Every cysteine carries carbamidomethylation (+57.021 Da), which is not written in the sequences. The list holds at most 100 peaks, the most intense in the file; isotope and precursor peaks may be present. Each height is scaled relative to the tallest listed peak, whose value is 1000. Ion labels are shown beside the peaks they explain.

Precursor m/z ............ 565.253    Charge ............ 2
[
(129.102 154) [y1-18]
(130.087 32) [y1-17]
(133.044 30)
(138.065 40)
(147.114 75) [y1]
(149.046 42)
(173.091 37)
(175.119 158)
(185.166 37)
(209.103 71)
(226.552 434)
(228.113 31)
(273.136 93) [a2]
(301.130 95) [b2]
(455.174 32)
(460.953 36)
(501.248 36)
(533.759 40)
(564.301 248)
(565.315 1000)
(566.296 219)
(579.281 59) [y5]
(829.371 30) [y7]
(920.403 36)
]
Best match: HYSYPSM[+15.9949]TK (90%)
Bonds covered: 3 of 8 | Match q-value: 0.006 | Residues whose order the peaks leave open: H1-Y2, S3-Y4, P5-T8

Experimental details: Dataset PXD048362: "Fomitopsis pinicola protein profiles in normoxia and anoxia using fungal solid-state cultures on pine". Origin (species): Fomitopsis pinicola. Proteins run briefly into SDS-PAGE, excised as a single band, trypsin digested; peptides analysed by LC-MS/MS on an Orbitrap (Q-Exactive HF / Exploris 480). Cleavage enzyme: trypsin. Mass spectrometer: Orbitrap Exploris 480.